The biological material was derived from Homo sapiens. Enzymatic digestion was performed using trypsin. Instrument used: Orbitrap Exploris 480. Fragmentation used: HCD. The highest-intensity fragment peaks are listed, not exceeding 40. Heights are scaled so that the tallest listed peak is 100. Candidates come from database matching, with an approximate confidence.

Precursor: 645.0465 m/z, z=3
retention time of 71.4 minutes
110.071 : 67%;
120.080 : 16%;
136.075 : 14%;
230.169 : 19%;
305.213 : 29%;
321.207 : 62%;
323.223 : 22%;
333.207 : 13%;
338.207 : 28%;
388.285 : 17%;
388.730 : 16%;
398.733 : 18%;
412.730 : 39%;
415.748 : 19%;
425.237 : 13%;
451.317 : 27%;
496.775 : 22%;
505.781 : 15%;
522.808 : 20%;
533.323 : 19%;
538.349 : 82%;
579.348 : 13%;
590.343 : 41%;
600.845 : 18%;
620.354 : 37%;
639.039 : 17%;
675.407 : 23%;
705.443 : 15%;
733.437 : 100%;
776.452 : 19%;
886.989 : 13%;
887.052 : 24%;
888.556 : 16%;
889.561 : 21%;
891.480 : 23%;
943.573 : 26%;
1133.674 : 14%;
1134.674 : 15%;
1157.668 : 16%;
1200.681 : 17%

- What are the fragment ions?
  110.07 H immonium | 305.21 tag ion | 338.21 y3++ | 388.73 y4++ | 425.24 int PLVD | 451.32 y1 | 533.32 b2 | 538.35 y2 | 600.85 y8++ | 620.35 b3 | 639.04 p-H2O+++ | 675.41 y3 | 705.44 a4 | 733.44 b4 | 776.45 y4 | 891.48 y5 | 943.57 b6 | 1157.67 b8 | 1200.68 y8

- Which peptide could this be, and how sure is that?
  [+304.2071]-LDSLPLVDTHSK[+304.2071]
ID confidence: 99%

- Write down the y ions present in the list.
  y1, y2, y3, y4, y5 and y8.

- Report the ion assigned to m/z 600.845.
  The identity of the m/z 600.845 peak is y8++: the last 8 residues (PLVDTHSK), charge 2+.

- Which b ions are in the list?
  b2, b3, b4, b6 and b8.